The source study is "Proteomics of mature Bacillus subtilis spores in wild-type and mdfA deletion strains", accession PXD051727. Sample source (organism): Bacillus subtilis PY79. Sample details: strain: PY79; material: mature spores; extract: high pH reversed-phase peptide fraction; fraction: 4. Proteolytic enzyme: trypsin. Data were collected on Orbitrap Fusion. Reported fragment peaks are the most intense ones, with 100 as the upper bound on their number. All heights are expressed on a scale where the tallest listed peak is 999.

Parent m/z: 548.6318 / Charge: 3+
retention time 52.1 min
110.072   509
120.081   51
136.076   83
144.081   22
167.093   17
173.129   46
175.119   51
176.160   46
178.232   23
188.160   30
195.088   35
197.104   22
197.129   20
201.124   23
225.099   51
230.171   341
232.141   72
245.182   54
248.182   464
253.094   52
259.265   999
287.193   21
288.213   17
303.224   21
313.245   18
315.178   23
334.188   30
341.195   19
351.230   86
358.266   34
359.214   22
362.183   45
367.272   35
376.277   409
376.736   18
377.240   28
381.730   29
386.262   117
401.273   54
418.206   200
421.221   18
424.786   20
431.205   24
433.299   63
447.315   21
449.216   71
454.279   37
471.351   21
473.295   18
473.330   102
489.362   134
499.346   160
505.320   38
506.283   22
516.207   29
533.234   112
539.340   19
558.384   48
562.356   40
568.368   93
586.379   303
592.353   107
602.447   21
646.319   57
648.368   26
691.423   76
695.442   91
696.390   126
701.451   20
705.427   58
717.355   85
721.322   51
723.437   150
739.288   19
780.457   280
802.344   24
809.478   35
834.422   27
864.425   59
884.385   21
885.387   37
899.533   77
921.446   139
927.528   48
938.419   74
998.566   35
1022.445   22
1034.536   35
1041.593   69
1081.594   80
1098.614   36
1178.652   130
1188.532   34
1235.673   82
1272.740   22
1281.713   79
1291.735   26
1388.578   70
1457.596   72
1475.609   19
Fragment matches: 110.072 = imm H; 120.081 = imm F; 175.119 = y1; 230.171 = cleaved tag; 232.141 = y2; 287.193 = b1; 358.266 = a2; 381.730 = b6-18^2; 386.262 = b2; 418.206 = y4; 471.351 = a3; 499.346 = b3; 516.207 = y5-17; 533.234 = y5; 558.384 = a4; 568.368 = b4-18; 586.379 = b4; 646.319 = y6; 695.442 = a5; 705.427 = b5-18; 717.355 = y7; 723.437 = b5; 780.457 = b6; 864.425 = y8; 899.533 = a7; 921.446 = y9; 927.528 = b7; 998.566 = b8
Leading candidate: [TMT6plex]-GVLSHGFALDGEGR - highly likely, 90%
Theoretical neutral mass: 1642.8630 Da
Error: +6.4 ppm
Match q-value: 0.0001
Protein: Isoleucine--tRNA ligase (ileS, Q45477)